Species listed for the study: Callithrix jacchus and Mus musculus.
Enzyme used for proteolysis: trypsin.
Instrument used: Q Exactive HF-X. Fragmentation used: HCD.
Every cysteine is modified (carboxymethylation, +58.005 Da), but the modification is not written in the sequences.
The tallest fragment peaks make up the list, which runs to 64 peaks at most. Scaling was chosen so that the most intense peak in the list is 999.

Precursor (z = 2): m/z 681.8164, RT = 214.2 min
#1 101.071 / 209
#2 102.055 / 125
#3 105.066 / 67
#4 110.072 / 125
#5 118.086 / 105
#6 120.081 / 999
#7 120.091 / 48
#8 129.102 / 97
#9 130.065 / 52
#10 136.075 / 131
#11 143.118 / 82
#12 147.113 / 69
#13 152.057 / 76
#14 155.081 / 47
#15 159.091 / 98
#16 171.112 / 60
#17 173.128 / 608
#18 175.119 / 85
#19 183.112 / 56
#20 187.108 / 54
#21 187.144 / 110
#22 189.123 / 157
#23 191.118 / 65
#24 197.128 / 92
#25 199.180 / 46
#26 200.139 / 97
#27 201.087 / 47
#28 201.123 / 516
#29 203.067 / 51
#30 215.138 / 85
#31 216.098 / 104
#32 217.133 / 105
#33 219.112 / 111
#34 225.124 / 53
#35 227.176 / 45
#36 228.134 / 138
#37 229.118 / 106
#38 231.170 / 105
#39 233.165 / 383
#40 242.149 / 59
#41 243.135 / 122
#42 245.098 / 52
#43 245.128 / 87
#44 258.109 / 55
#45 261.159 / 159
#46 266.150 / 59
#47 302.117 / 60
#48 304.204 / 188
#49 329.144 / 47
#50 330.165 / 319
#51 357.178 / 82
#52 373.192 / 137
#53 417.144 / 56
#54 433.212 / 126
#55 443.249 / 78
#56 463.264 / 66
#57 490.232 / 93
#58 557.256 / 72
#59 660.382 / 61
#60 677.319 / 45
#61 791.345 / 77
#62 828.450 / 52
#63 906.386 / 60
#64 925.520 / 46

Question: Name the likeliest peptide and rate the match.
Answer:
- SIELEWDGPM(ox)AV - 99%

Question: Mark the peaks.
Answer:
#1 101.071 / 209 [n/a]
#2 102.055 / 125 [Imm-E]
#3 105.066 / 67 [n/a]
#4 110.072 / 125 [n/a]
#5 118.086 / 105 [y1]
#6 120.081 / 999 [n/a]
#7 120.091 / 48 [n/a]
#8 129.102 / 97 [n/a]
#9 130.065 / 52 [n/a]
#10 136.075 / 131 [n/a]
#11 143.118 / 82 [n/a]
#12 147.113 / 69 [n/a]
#13 152.057 / 76 [n/a]
#14 155.081 / 47 [n/a]
#15 159.091 / 98 [Imm-W]
#16 171.112 / 60 [y2-H2O]
#17 173.128 / 608 [a2]
#18 175.119 / 85 [n/a]
#19 183.112 / 56 [b2-H2O]
#20 187.108 / 54 [n/a]
#21 187.144 / 110 [n/a]
#22 189.123 / 157 [y2]
#23 191.118 / 65 [n/a]
#24 197.128 / 92 [n/a]
#25 199.180 / 46 [n/a]
#26 200.139 / 97 [n/a]
#27 201.087 / 47 [n/a]
#28 201.123 / 516 [b2]
#29 203.067 / 51 [n/a]
#30 215.138 / 85 [n/a]
#31 216.098 / 104 [n/a]
#32 217.133 / 105 [n/a]
#33 219.112 / 111 [n/a]
#34 225.124 / 53 [n/a]
#35 227.176 / 45 [n/a]
#36 228.134 / 138 [n/a]
#37 229.118 / 106 [n/a]
#38 231.170 / 105 [n/a]
#39 233.165 / 383 [n/a]
#40 242.149 / 59 [n/a]
#41 243.135 / 122 [n/a]
#42 245.098 / 52 [n/a]
#43 245.128 / 87 [n/a]
#44 258.109 / 55 [n/a]
#45 261.159 / 159 [n/a]
#46 266.150 / 59 [n/a]
#47 302.117 / 60 [int(GPM(ox))]
#48 304.204 / 188 [n/a]
#49 329.144 / 47 [n/a]
#50 330.165 / 319 [b3]
#51 357.178 / 82 [n/a]
#52 373.192 / 137 [n/a]
#53 417.144 / 56 [int(DGPM(ox))]
#54 433.212 / 126 [y4]
#55 443.249 / 78 [b4]
#56 463.264 / 66 [n/a]
#57 490.232 / 93 [y5]
#58 557.256 / 72 [n/a]
#59 660.382 / 61 [n/a]
#60 677.319 / 45 [n/a]
#61 791.345 / 77 [y7]
#62 828.450 / 52 [n/a]
#63 906.386 / 60 [n/a]
#64 925.520 / 46 [n/a]

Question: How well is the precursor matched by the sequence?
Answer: Using the theoretical m/z of 681.8159, one obtains an error of +0.7 ppm.

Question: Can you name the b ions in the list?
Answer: b2, b3 and b4.